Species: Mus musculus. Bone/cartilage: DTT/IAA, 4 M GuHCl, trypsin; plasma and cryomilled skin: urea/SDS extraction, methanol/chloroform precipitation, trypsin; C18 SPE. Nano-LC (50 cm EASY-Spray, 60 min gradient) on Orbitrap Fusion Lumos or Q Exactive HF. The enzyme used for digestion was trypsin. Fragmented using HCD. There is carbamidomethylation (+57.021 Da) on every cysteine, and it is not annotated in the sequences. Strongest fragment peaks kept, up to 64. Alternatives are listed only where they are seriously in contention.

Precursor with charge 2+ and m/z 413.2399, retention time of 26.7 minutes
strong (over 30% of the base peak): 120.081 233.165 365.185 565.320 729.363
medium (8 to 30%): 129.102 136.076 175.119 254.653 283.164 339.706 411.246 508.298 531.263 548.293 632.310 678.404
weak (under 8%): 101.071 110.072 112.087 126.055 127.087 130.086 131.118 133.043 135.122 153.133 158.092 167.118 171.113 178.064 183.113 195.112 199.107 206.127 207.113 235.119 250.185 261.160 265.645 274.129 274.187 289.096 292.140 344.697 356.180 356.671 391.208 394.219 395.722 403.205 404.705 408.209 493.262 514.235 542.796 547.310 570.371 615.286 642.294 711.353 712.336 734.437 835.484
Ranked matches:
1. FIGPHVR (0.99)
Modified residues: none
Precursor mass error: -0.6 ppm
Bond coverage: 6 of 6
Source protein: ABI family member 3 binding protein (Abi3bp, A0A338P6S8)
Location: 1360-1366
Species: Mus musculus
Measured neutral mass: 824.465 Da
Assigned peaks: immonium H (110.072), immonium R-NH3 (112.087), immonium F (120.081), y1-NH3 (158.092), IG internal (171.113), y1 (175.119), a2 (233.165), PH internal (235.119), y4^2 (254.653), b2 (261.160), y2 (274.187), y5^2 (283.164), GPH internal (292.140), y6^2 (339.706), GPHV internal (391.208), y3-NH3 (394.219), y3 (411.246), y4 (508.298), y5-NH3 (548.293), y5 (565.320), y6 (678.404)